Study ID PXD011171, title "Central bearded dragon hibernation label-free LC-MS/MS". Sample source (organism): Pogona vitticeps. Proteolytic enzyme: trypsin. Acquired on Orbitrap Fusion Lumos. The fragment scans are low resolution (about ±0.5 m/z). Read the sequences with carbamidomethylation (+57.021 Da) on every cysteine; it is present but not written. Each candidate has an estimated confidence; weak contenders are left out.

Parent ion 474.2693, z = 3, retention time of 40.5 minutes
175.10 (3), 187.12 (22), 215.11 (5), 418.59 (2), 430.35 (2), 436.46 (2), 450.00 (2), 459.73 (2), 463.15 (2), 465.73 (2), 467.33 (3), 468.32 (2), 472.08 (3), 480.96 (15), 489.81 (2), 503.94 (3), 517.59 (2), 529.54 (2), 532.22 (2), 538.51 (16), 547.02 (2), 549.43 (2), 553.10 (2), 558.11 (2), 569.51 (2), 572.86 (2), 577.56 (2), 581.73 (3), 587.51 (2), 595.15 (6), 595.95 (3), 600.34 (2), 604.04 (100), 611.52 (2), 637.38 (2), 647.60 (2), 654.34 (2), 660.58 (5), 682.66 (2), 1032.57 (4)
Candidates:
#1 TIMDTSTIVRKR (almost certain, 99%)
Modifications: none
Molecular formula: C59H109N19O19S
Theoretical neutral mass: 1419.7868 Da
Matched intensity: 71%
Bond coverage: 6 of 11
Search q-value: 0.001
Species: Pogona vitticeps
Measured neutral mass: 1419.786 Da
Residues the ladder does not order: S6-K11
Marked peaks:
y1	175.10
a2	187.12
b2	215.11
y7(2+)	430.35
y8(2+)	480.96
y9-H2O(2+)	529.54
y9(2+)	538.51
y10(2+)	604.04
y11(2+)	660.58